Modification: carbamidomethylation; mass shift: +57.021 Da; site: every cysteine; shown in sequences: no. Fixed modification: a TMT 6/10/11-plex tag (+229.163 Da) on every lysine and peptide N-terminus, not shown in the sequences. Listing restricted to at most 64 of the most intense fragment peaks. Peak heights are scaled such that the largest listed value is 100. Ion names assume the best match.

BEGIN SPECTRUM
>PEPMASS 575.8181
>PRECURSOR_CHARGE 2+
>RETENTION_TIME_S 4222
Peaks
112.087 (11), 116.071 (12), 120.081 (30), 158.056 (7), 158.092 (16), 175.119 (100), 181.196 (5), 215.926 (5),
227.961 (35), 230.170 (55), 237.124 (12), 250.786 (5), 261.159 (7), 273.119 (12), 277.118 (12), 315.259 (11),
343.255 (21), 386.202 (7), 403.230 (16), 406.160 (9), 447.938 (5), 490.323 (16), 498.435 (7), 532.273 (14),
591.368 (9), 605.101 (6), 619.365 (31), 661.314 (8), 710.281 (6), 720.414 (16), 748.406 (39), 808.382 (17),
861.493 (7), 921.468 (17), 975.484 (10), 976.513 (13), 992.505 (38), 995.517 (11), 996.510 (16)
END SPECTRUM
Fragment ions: y1 +R 175.12; y3 +LD 403.23; y4 +E 532.27; y5 +E 661.31; y6 +F 808.38; b1 +L 343.26; b2 +F 490.32; b3 +E 619.37; b4 +E 748.41; b5 +L 861.49; b6 +D 976.51; y1-NH3 158.09; y2-NH3 273.12; y3-NH3 386.20; a1 315.26; a3 591.37; a4 720.41; internal FE 277.12; internal FEE 406.16; imm. R-NH3 112.09; imm. F 120.08; cleaved tag 230.17
Likeliest peptide: LFEELDR (99%)
Calculated monoisotopic mass: 1149.6233 Da
Precursor mass error: -1.4 ppm
Cleavages seen: 6 of 6
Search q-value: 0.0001
Species: Drosophila melanogaster
Order taken from the database: none

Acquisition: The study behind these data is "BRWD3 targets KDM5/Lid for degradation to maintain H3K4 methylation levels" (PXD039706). In terms of species, the sample is from Drosophila melanogaster. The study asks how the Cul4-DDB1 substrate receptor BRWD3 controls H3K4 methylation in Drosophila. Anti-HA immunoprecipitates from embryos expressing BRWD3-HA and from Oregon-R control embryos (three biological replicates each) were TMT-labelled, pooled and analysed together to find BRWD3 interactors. Sample conditions: material: embryos; time: 18-24 h after egg laying; extract: anti-HA immunoprecipitation; mixed conditions: BRWD3-HA IP and Oregon-R control IP, 3 replicates each. The proteins had been digested by trypsin. The measurements used Orbitrap Fusion as the mass spectrometer and HCD for fragmentation.